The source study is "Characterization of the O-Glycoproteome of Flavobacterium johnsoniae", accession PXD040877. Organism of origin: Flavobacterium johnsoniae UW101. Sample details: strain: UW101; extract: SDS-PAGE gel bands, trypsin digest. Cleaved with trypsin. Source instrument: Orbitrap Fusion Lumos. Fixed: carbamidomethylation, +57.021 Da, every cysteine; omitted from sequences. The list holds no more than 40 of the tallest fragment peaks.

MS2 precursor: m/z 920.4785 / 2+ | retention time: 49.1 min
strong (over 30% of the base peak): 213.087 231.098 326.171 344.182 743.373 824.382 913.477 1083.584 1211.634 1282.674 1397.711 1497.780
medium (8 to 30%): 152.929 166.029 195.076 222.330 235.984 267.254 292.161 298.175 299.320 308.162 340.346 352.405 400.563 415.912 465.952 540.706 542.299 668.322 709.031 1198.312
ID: [+42.0106]-TSIVDAGAGIGLNSTFFK (confidence 80%) or something else (confidence 20%)
Neutral mass: 1838.942 Da
Annotated peaks:
213.087,b2-18
326.171,b3-18
344.182,b3
1083.584,y10
913.477,y8
1211.634,b13
1397.711,y14
231.098,b2
1282.674,y13
743.373,y6
542.299,y4
668.322,b7-18